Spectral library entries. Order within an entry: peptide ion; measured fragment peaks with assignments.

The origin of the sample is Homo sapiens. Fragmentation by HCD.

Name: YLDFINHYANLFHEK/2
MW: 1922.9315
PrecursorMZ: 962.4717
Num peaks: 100
110.07 999 immonium H
120.08 335 immonium F
129.10 103 y1-H2O
136.08 572 immonium Y
136.08 28
147.11 35 y1
228.11 32
233.16 60 internal FI-CO
235.08 27
235.11 91 internal YA
239.11 71 internal HE-CO
240.14 32
249.10 70 internal HE-H2O
249.16 460 a2
252.11 96 internal NH
257.14 32 internal FH-CO
258.14 207 y2-H2O
261.16 23 internal FI
263.10 119 internal DF
267.11 324 internal HE
276.15 216 y2
277.15 327 b2
285.13 90 internal FH
376.19 169 internal LDF
392.18 792 b3
395.20 29 y3-H2O
413.21 463 y3
414.17 74 internal FHE
420.16 106
486.21 29 internal NHYA
491.19 80
511.25 236 y8++
539.25 148 b4
560.21 86
560.28 217 y4
578.23 30
579.79 62 y9++
599.29 36
607.32 24
620.29 27
624.34 75
626.79 31
628.29 25 y10-NH3++
636.80 67 y10++
659.28 69
673.36 79 y5
694.34 29
713.33 85
746.36 95
766.88 84 y12++
767.38 138 y12++ iso1
787.40 102 y6
790.35 26
815.88 23 b13-H2O++
816.38 34 b13-NH3++
824.39 84 y13++
824.90 120 b13++
825.39 95
858.44 250 y7
860.41 100
861.39 61
875.42 128
880.92 31
881.43 28
883.42 32
886.41 27 b7-NH3
889.90 60
899.43 24
903.43 141 b7
953.96 105 parent-NH3++
997.45 23
1004.47 27 y8-NH3
1012.46 24
1021.51 262 y8
1038.49 36
1066.49 76 b8
1067.49 84 b8 iso1
1088.51 28
1127.50 30
1137.52 29 b9
1140.54 29 y9-H2O
1158.57 170 y9
1160.54 26
1235.57 36
1251.56 102 b10
1252.58 119
1253.56 26
1254.59 23 y10-H2O
1255.56 67
1272.61 280 y10
1336.68 34
1364.66 108 b11
1365.65 77
1385.69 66 y11
1511.73 127 b12
1512.73 130 b12 iso1
1532.74 28 y12
1631.83 23
1648.77 62 b13
1649.75 30
How sure: near certain, 99%

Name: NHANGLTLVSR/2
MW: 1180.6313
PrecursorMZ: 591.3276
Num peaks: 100
183.15 33
185.06 29
186.08 41
197.13 142
202.08 46
204.09 51
207.09 34
209.10 32 internal HA
211.14 16
217.07 13
224.12 62 a2
235.08 388 b2-NH3
245.13 14 y2-NH3
251.15 17
252.11 580 b2
262.15 35 y2
278.12 18
280.14 96
288.11 26
299.14 15
305.14 59 b3-H2O
306.12 74 b3-NH3
310.21 46
323.15 197 b3
328.43 12
361.22 38 y3
381.18 15
388.16 50
398.20 17
409.23 120
410.17 34
420.16 30 b4-NH3
423.20 11
437.19 41 b4
459.26 11
459.76 46
474.30 39 y4
477.19 26 b5-NH3
502.92 16
520.77 186
525.30 31 y10-H2O++
525.79 49 y10-NH3++
526.28 48
526.78 13
528.27 107
528.77 139
530.29 11
530.79 16
534.30 242 y10++
539.29 91
541.78 34
559.27 60
562.28 13
564.94 13
565.29 241
573.80 111
574.30 274
575.35 109 y5
581.79 52
582.31 56 parent-H2O++
582.81 432 parent-NH3++
584.81 13
585.31 48
586.20 11
624.30 11
630.36 40
642.32 26
646.26 33
646.78 33
655.05 12
655.30 29
683.88 29
688.43 46 y6
690.34 13
709.32 11
729.82 42
738.82 92
745.46 206 y7
758.36 14
788.89 17
790.39 139
821.42 12
842.47 41 y8-NH3
845.39 42
846.39 69
859.50 674 y8
870.47 38
895.45 17
903.47 143 b9-NH3
906.44 30
912.53 13 y9-H2O
913.51 43 y9-NH3
930.54 999 y9
940.53 48
941.51 15
958.47 16
1055.52 158
1056.52 254
1058.52 14
1169.62 59
How sure: near certain, 99%

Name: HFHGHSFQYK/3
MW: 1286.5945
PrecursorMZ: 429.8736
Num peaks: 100
101.07 42 immonium Q
101.11 21 immonium K
102.06 11
110.07 370 immonium H
120.08 34 immonium F
127.05 13
129.10 280 y1-H2O
130.07 14
130.09 114 y1-NH3
136.08 130 immonium Y
141.10 133
145.61 10
147.08 10 y2-NH3++
147.11 264 y1
157.13 13
166.06 17
167.09 30
169.10 188
175.12 15
185.13 12
185.17 24
195.09 37
197.60 24
203.10 11
207.11 21
209.09 12
211.34 14
211.60 19 b3++
212.12 16
212.14 35
225.10 11
226.12 84
226.16 40
227.10 10
227.16 43
235.11 14
239.11 11
244.13 205
244.17 354
245.11 56
245.17 396
257.14 54 a2
262.14 999
268.11 15
276.13 11
284.12 686
285.14 96 b2
294.62 16
294.64 132
297.16 21
301.15 18
302.13 233
308.64 24 b5++
310.18 56 y2
314.14 13
315.17 38
315.20 24
316.21 32
319.17 12
324.64 11
325.15 12
329.65 15
333.18 481
342.16 10 internal FHG
343.16 75
343.65 15
352.16 45 b6++
363.17 22 internal SFQ
370.15 71
394.21 14
395.19 11
402.69 18
404.18 51 b3-H2O
411.69 30
412.22 225
416.69 44 b7-H2O++
420.23 13 y3-H2O
421.21 18 y3-NH3
423.87 20 parent-H2O+++
425.69 23 b7++
434.20 23
438.24 12 y3
445.28 23
451.22 11 a4
475.72 18
479.22 18 b4
480.71 19 b8-H2O++
489.72 30 b8++
502.24 22 y8++
557.25 11
585.30 23 y4
616.28 11 b5
645.32 20
657.36 10
672.34 62 y5
683.31 15
694.31 16
832.37 12 b7-H2O
850.38 11 b7
866.41 31 y7
How sure: near certain, 99%

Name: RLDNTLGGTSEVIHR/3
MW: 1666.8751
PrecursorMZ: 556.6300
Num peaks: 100
110.07 420 immonium H
120.08 290
129.10 594
129.11 37 a1
130.09 190
136.08 138
143.12 53 internal LG-CO
145.06 35
147.11 235
166.06 37
171.08 45
171.11 46 internal LG
173.09 43
173.13 103
175.12 431 y1
183.11 39
185.09 39
185.17 102
201.12 110
202.08 37
213.09 54
215.14 57 internal TL
217.08 38 internal SE
223.16 46 internal IH-CO
231.11 40
235.12 60
237.14 167
243.13 39
248.16 50
251.15 99 internal IH
260.20 35
276.17 53
277.66 53
286.66 115
288.15 40
288.20 378
295.15 42 y2-NH3
300.66 95 b5++
312.18 221 y2
349.17 44
350.22 228 internal VIH
351.23 42
370.71 54 y6++
371.20 42
385.22 113 b3
425.26 383 y3
432.75 212
440.74 136 y8-H2O++
449.74 34 y8++
450.24 40
469.25 118 y9-H2O++
472.29 132
478.25 58 y9++
499.26 320 b4
500.28 144
509.27 42
524.34 332 y4
535.31 47
546.79 34
550.63 99 parent-H2O+++
572.32 159 a5
582.30 243 b5-H2O
600.31 999 b5
614.32 36
617.23 44
628.33 43
633.30 34
648.95 33
652.32 45
653.38 334 y5
672.41 158
685.39 151
689.39 41
704.76 36
705.70 101
713.40 424 b6
726.25 54
729.35 119
735.41 36
740.41 504 y6
747.37 88
753.42 48
759.25 38
770.43 222 b7
771.42 57
818.43 55
827.44 274 b8
841.46 174 y7
842.49 39
860.45 55
888.30 57
898.49 177 y8
900.49 96 a9
910.48 56 b9-H2O
919.45 48
928.50 94 b9
937.48 178 y9-H2O
955.50 887 y9
997.52 49 b10-H2O
1068.57 40 y10
How sure: very likely, 90%